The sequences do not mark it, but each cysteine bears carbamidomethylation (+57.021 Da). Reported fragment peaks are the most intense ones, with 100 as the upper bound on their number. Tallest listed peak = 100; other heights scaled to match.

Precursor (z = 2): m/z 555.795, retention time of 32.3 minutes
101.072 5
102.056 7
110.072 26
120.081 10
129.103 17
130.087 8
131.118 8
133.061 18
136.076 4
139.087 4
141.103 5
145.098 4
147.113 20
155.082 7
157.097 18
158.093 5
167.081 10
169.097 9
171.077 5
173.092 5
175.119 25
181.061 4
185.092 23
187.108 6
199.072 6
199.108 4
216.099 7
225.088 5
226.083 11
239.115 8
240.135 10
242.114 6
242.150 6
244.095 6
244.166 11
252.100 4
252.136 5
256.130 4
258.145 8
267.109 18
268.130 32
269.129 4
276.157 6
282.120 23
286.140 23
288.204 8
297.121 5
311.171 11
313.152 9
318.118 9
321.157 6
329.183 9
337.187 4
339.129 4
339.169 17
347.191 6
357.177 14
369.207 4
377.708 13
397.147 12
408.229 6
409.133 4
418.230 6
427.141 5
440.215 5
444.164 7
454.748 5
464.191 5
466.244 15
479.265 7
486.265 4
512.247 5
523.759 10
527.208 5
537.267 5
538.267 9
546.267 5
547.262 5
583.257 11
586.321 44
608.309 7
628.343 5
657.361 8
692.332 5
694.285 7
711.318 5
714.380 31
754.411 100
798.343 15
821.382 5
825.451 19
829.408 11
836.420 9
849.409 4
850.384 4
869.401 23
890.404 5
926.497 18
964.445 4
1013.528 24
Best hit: PSTAPAPAAAEK
How sure: 99%
Also possible: -
From protein: Heat shock 70 kDa protein 4 (HSPA4, A0A1D5PPF8)
Measured neutral mass: 1109.575 Da
Termini: one end was not made by the enzyme
Order not shown by the fragments: P7-A8
Fragment ions: 147.113 (y1), 276.157 (y2), 347.191 (y3), 418.230 (y4), 586.321 (y6), 657.361 (y7), 329.183 (y7^2+), 754.411 (y8), 377.708 (y8^2+), 825.451 (y9), 926.497 (y10), 1013.528 (y11), 185.092 (b2), 286.140 (b3), 357.177 (b4), 129.103 (y1-18), 130.087 (y1-17), 454.748 (y10-18^2+), 167.081 (b2-18), 268.130 (b3-18), 339.169 (b4-18), 157.097 (a2), 258.145 (a3), 141.103 (internal AP-28), 145.098 (internal TA-28), 155.082 (internal TA-18), 169.097 (internal AP), 173.092 (internal TA), 240.135 (internal APA), 311.171 (internal APAA), 337.187 (internal APAP), 440.215 (internal PAAAE), 479.265 (internal PAPAAA), 102.056 (E immonium)

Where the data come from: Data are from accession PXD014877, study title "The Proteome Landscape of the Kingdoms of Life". Recorded for this sample: organism: Gallus gallus; fraction: high-pH fraction 7. The digest was prepared with trypsin. Fragmentation: HCD; instrument: Q Exactive.